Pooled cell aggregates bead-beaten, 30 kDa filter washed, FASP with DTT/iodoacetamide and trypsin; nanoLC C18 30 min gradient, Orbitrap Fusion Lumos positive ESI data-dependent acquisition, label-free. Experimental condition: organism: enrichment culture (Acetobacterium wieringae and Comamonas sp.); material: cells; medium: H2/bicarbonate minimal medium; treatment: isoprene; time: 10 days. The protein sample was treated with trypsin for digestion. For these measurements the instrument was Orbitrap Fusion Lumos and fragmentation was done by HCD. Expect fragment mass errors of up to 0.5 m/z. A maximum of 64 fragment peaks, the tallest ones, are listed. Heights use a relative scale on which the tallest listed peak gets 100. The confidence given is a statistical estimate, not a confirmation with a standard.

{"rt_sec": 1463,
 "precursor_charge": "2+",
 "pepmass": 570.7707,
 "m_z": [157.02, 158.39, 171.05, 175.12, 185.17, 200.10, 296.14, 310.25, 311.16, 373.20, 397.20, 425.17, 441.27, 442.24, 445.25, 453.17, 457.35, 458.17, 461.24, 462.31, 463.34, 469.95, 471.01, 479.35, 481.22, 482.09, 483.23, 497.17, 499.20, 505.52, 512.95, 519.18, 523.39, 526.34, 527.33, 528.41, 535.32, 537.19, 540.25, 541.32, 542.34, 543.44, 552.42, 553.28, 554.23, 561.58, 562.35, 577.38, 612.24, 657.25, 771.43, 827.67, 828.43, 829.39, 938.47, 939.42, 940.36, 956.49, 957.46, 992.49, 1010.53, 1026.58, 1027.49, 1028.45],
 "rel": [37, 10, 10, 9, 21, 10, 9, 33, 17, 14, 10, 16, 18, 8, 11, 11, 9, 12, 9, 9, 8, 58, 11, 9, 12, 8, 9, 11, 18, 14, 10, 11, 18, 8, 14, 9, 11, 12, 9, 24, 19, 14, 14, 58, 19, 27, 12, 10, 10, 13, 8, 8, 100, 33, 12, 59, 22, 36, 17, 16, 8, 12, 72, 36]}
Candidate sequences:
- IAQGNDTMYK (prob. 0.99)
Chemical formula: C48H77N13O17S
Theoretical neutral mass: 1139.5281 Da
Annotated peaks:
| m/z | ion |
|---|---|
| 185.17 | b2 |
| 296.14 | b3-NH3 |
| 310.25 | y2 |
| 441.27 | y3 |
| 469.95 | y8-H2O²⁺ |
| 542.34 | y4 |
| 657.25 | y5 |
| 771.43 | y6 |
| 828.43 | y7 |
| 829.39 | y7 isotope |
| 938.47 | y8-H2O |
| 939.42 | y8-NH3 |
| 940.36 | y8-NH3 isotope |
| 956.49 | y8 |
| 957.46 | y8 isotope |
| 1010.53 | y9-NH3 |
| 1027.49 | y9 |
| 1028.45 | y9 isotope |